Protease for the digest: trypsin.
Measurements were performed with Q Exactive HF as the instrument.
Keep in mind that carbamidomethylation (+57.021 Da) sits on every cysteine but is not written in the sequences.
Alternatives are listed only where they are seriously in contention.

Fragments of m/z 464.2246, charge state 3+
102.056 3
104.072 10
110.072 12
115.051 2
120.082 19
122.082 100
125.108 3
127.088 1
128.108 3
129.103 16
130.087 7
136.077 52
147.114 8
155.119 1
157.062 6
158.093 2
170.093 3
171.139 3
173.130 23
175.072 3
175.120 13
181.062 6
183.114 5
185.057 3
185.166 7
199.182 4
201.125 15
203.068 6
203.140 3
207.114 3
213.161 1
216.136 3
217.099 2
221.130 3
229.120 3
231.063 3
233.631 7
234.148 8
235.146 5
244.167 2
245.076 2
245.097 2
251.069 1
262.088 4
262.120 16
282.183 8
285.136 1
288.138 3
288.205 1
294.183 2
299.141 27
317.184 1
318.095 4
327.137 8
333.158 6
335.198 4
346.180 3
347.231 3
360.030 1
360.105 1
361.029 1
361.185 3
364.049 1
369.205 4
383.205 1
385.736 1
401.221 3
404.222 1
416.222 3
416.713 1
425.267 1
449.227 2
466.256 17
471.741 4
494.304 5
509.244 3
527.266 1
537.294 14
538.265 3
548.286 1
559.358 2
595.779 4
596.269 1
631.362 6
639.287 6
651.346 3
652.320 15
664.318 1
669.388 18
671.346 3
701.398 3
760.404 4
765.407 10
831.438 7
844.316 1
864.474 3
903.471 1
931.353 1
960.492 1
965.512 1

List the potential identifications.
  LSDDEAEHFLSK (confidence 0.99)

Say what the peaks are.
102.056 imm(E)
110.072 imm(H)
120.082 imm(F)
129.103 y1-H2O
130.087 y1-NH3
147.114 y1
173.130 a2
183.114 b2-H2O
201.125 b2
216.136 y2-H2O
234.148 y2
318.095 internal SDD
347.231 y3
360.105 internal DDE
416.222 y7 2+
471.741 y8-H2O 2+
494.304 y4
527.266 internal EHFL
538.265 y9 2+
595.779 y10 2+
631.362 y5
639.287 y11 2+
760.404 y6
831.438 y7
960.492 y8
Probable co-eluting peptide: YYVTVIDAPGHR, charge 3, m/z 464.24; its peaks: y1 175.120, b2 327.137, y3 369.205, y4 466.256, y5 537.294, y6 652.320, y7 765.407, y8 864.474